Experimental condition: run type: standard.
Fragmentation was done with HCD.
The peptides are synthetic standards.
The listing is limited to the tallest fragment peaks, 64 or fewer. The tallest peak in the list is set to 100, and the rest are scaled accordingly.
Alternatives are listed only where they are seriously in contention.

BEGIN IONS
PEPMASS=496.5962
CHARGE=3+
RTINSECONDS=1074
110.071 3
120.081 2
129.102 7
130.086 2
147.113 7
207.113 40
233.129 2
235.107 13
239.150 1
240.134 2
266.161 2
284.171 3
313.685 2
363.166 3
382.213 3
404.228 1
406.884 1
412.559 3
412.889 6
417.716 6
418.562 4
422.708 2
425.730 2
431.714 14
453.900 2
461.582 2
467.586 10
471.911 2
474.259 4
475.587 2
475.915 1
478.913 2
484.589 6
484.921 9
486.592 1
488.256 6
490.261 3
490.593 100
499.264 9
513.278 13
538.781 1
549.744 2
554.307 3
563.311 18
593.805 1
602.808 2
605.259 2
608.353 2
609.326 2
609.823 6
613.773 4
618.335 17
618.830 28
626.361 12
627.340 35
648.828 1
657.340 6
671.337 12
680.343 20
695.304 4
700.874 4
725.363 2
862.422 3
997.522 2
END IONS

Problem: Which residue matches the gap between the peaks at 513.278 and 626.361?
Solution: A residue mass of 113.084, that of leucine or isoleucine (L/I), matches the observed gap of 113.083.

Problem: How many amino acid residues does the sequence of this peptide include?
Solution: 12 residues.

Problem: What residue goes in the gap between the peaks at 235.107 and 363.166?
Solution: Taking the difference yields 128.059, in agreement with glutamine (Q), residue mass 128.059.

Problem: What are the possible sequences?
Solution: SFQKFSHLTQHK 99%

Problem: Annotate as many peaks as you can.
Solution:
  110.071 imm H
  120.081 imm F
  129.102 y1-18
  130.086 y1-17
  147.113 y1
  207.113 a2
  235.107 b2
  266.161 y2-18
  284.171 y2
  313.685 y5^2
  363.166 b3
  382.213 y6^2
  404.228 int(FQK)
  418.562 y10^3
  422.708 b7-18^2
  425.730 y7^2
  431.714 b7^2
  467.586 y11^3
  488.256 b8^2
  490.261 y8-18^2
  490.593 p-18^3
  499.264 y8^2
  513.278 y4
  538.781 b9^2
  554.307 y9-18^2
  563.311 y9^2
  593.805 b10-18^2
  602.808 b10^2
  608.353 y5-18
  618.335 y10-18^2
  618.830 y10-17^2
  626.361 y5
  627.340 y10^2
  671.337 b11^2
  700.874 y11^2
  725.363 b6
  862.422 b7
  997.522 y8